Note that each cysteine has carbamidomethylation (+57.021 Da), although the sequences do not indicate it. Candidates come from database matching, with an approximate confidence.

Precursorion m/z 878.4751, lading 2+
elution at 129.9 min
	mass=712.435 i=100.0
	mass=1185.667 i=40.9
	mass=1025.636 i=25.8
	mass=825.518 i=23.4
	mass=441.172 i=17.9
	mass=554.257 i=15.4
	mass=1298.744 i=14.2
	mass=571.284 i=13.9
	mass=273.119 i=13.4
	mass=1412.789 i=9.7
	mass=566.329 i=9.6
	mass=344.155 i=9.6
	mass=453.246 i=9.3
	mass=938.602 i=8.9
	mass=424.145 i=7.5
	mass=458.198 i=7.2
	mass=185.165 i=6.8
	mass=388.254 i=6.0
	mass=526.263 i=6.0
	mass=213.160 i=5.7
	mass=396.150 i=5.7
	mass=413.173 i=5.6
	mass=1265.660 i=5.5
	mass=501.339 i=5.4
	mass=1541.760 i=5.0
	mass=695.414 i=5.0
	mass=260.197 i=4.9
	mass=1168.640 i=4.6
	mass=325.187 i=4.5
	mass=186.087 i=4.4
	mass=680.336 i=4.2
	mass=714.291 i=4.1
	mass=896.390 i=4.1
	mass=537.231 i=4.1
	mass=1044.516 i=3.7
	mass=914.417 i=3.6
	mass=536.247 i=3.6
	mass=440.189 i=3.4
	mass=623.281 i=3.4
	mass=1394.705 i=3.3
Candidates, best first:
* TGNANLCSIIPNLQLK	0.99
Modified residues: only the fixed ones
Chemical formula: C75H130N22O24S
Theoretical neutral mass: 1754.9349 Da
Error: +0.4 ppm
Explained intensity: 83%
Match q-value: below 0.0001
Protein match: (R)-citramalate synthase (cimA, O66682)
Species: Aquifex aeolicus
Observed mass: 1754.936 Da
Order not fixed by the main ion series: T1-N3, P11-N12, L15-K16
Ion assignments:
int NA: 186.087
y2: 260.197
b3: 273.119
int IPN: 325.187
b4: 344.155
y3: 388.254
b5-18: 440.189
b5-17: 441.172
int PNLQ: 453.246
b5: 458.198
y4: 501.339
b6-17: 554.257
int PNLQL: 566.329
b6: 571.284
y6-17: 695.414
y6: 712.435
b7-17: 714.291
y7: 825.518
y8: 938.602
y9: 1025.636
b10: 1044.516
y10-17: 1168.640
y10: 1185.667
y11: 1298.744
y12: 1412.789

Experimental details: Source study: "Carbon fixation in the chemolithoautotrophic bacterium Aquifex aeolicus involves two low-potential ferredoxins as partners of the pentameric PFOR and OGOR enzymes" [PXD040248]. The analysed material came from Aquifex aeolicus. Sample conditions: strain: VF5; material: cells; medium: SME mineral medium with H2/CO2 and thiosulfate; time: late exponential phase; extract: soluble fraction. The protease used was trypsin. Setup: Q Exactive, HCD.